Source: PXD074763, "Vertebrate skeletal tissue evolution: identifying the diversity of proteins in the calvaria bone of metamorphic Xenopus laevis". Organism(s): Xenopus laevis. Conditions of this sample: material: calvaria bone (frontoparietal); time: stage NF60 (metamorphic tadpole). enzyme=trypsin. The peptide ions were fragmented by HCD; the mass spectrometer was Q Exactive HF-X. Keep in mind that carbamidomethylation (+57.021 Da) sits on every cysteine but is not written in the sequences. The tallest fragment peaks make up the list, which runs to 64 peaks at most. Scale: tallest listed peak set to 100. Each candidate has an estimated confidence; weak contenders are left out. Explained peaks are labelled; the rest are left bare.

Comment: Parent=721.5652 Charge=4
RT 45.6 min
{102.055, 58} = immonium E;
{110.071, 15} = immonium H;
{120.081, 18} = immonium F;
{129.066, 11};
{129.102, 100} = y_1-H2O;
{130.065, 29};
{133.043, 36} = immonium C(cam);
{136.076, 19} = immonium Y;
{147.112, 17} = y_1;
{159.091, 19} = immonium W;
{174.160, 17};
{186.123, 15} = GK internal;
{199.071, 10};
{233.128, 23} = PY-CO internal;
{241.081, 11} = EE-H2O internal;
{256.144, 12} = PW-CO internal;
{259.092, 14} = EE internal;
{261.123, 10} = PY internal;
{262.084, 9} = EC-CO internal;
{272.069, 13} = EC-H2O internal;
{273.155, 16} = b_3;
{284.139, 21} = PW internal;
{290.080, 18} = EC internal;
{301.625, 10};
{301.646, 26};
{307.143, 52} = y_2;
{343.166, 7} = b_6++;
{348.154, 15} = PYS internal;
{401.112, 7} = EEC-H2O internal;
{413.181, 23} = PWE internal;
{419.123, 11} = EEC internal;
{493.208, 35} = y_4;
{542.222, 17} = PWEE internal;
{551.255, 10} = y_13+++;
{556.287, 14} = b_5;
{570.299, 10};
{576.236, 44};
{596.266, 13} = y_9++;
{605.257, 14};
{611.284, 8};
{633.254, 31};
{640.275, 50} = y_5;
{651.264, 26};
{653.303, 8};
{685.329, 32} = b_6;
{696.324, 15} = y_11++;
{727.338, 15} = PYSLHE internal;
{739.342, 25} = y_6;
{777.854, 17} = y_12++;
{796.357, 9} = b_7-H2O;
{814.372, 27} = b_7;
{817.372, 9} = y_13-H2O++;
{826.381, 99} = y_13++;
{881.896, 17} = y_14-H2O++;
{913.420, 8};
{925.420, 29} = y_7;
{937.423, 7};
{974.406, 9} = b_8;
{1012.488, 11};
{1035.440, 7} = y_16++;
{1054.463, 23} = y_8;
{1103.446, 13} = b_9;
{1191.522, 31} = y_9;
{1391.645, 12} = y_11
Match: SGKPWEECEEPYSLHEWVFGECK 0.99
PTMs: only the fixed ones | Molecular formula: C129H179N31O41S2 | Calculated monoisotopic mass: 2882.2316 Da | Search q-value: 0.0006 | Specificity: one end was not made by the enzyme | Order not fixed by the main ion series: S1-K3, P4-W5, S13-L14, G20-E21